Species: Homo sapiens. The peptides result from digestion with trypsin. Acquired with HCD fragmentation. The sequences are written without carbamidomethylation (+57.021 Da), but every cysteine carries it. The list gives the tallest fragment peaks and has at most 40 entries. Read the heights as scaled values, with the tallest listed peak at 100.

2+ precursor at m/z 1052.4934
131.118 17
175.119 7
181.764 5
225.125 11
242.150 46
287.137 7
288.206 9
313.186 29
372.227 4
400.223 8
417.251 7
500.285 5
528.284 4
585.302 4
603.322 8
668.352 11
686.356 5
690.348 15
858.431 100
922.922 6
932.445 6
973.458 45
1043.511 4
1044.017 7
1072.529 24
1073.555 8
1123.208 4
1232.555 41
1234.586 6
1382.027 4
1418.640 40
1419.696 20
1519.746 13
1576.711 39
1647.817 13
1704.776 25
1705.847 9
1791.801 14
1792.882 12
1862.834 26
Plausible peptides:
* LQASGAGTWCVDPASGEELR (99%)
Formula: C88H138N26O32S
Precursor error: +1.5 ppm
Intensity explained: 78%
Protein: Thyroglobulin (TG, P01266)
Location: 1117-1136
Order taken from the database: L1-Q2, G5-A6, P13-A14, S15-E17
Peak identities:
y1: 175.119
b2-NH3: 225.125
b2: 242.150
int QAS: 287.137
y2: 288.206
b3: 313.186
a4: 372.227
b4: 400.223
y3: 417.251
a6: 500.285
b6: 528.284
b7: 585.302
b8: 686.356
y6: 690.348
y8: 858.431
y18-H2O^2+: 922.922
y9: 973.458
y10: 1072.529
y11: 1232.555
y12: 1418.640
y14: 1576.711
y16: 1704.776
y17: 1791.801
y18: 1862.834